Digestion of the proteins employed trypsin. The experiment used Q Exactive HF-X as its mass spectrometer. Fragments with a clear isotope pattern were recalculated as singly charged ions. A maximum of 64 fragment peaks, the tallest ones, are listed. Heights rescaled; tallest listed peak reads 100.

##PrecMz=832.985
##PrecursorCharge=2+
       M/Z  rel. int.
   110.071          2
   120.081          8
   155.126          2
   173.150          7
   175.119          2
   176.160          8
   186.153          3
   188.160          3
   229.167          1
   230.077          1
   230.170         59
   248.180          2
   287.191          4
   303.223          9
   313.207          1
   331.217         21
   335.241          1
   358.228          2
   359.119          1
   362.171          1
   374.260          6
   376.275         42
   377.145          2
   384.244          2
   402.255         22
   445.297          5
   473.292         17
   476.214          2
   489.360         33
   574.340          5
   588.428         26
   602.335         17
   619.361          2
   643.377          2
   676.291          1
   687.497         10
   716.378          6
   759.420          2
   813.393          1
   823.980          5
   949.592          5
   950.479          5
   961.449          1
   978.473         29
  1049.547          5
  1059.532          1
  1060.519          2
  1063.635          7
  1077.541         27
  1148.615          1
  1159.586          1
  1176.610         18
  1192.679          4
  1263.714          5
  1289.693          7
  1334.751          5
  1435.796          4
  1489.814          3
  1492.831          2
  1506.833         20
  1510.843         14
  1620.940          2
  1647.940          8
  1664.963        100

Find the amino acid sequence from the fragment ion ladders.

A neutral mass of 1663.955 Da follows from the precursor at m/z 832.985 with charge 2+.

The y-ion series, read from the C-terminus, with a start of 19.018 (water plus a proton):
y1 376.275: +357.257 = K(+229.16)
y2 489.360: +113.085 = L/I
y3 588.428: +99.068 = V
y4 687.497: +99.069 = V
y6 949.592: +262.095 = a mass that would fit D + F, or M + M
y7 1063.635: +114.043 = N
y8 1192.679: +129.044 = E
y9 1263.714: +71.035 = A
y10 1334.751: +71.037 = A
From the final y ion to the whole peptide (MH+): 330.21 = T with the terminal +229.16

b series read N-terminus first; origin at a proton (1.007):
b1 331.217: +330.210 = T with the terminal +229.16
b2 402.255: +71.038 = A
b3 473.292: +71.037 = A
b4 602.335: +129.043 = E
b5 716.378: +114.043 = N
b7 978.473: +262.095 = a mass that would fit D + F, or M + M
b8 1077.541: +99.068 = V
b9 1176.610: +99.069 = V
b10 1289.693: +113.083 = L/I
Last b ion to MH+ minus water: 357.26 = K(+229.16)

Combined: [TMT6plex]-TAAEN[262.095 Da]VVLK[TMT6plex]. These steps give only the mass of each gap. Each L may be isoleucine.

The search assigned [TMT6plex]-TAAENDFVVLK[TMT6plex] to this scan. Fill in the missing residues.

DF weighs 262.095, for the gap of 262.095.
Calculated mass 1663.955 Da; observed 1663.955 Da.

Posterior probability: 99%
Fragment ions:
m/z 376.275: y_1
m/z 489.360: y_2
m/z 588.428: y_3
m/z 687.497: y_4
m/z 949.592: y_6
m/z 1063.635: y_7
m/z 1192.679: y_8
m/z 1263.714: y_9
m/z 1334.751: y_10
m/z 331.217: b_1
m/z 402.255: b_2
m/z 473.292: b_3
m/z 602.335: b_4
m/z 716.378: b_5
m/z 978.473: b_7
m/z 1077.541: b_8
m/z 1176.610: b_9
m/z 1289.693: b_10
m/z 384.244: b_2-H2O
m/z 813.393: b_6-H2O
m/z 961.449: b_7-NH3
m/z 1059.532: b_8-H2O
m/z 1060.519: b_8-NH3
m/z 1159.586: b_9-NH3
m/z 303.223: a_1
m/z 374.260: a_2
m/z 445.297: a_3
m/z 574.340: a_4
m/z 950.479: a_7
m/z 1049.547: a_8
m/z 1148.615: a_9
m/z 823.980: p-H2O²⁺
m/z 1664.963: p
m/z 230.077: int ND
m/z 359.119: int END
m/z 362.171: int DFV
m/z 377.145: int NDF
m/z 476.214: int NDFV
m/z 120.081: imm F
m/z 230.170: intact tag